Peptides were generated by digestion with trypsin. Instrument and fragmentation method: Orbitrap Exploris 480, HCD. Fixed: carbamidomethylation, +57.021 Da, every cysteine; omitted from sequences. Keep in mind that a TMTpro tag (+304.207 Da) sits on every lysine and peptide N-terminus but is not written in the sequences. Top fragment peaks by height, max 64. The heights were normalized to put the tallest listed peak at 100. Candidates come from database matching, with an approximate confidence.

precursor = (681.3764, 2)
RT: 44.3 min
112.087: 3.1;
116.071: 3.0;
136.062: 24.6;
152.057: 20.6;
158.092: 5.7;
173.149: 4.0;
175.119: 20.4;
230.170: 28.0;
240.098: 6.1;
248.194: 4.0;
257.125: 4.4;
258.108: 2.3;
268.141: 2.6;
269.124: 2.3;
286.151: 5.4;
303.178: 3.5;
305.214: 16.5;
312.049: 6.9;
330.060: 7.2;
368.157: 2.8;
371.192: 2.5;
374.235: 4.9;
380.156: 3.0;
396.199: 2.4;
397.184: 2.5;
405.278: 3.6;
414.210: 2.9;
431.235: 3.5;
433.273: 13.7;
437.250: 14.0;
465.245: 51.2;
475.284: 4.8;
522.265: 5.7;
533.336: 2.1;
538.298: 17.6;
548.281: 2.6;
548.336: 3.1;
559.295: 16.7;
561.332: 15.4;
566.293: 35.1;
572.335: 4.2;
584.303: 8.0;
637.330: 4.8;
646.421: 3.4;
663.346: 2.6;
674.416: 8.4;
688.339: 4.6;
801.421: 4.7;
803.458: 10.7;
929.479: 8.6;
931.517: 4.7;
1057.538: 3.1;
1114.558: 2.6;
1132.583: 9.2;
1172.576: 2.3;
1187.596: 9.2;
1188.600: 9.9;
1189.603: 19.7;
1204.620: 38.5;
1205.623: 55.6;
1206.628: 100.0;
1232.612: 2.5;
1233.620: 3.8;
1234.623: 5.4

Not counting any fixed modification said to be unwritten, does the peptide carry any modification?
No modifications to list.

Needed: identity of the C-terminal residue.
R (arginine).

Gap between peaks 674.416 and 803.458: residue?
Between the peaks lies a gap of 129.042, matching glutamate (E), for which the residue mass is 129.043.

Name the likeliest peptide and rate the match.
1. QQLEQQQR (confident)

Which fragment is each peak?
112.09 R-NH3 immonium, 158.09 y(1)-NH3, 175.12 y(1), 286.15 y(2)-NH3, 303.18 y(2), 305.21 intact tag, 371.19 int(QLE), 405.28 a(1), 414.21 y(3)-NH3, 431.24 y(3), 433.27 b(1), 465.25 y(7)^2, 533.34 a(2), 559.30 y(4), 561.33 b(2), 646.42 a(3), 674.42 b(3), 688.34 y(5), 801.42 y(6), 803.46 b(4), 929.48 y(7), 931.52 b(5)

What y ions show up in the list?
y1, y2, y3, y4, y5, y6 and y7.

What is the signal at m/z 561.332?
You are looking at b(2) at m/z 561.332, which corresponds to the first 2 residues (QQ), charge 1+.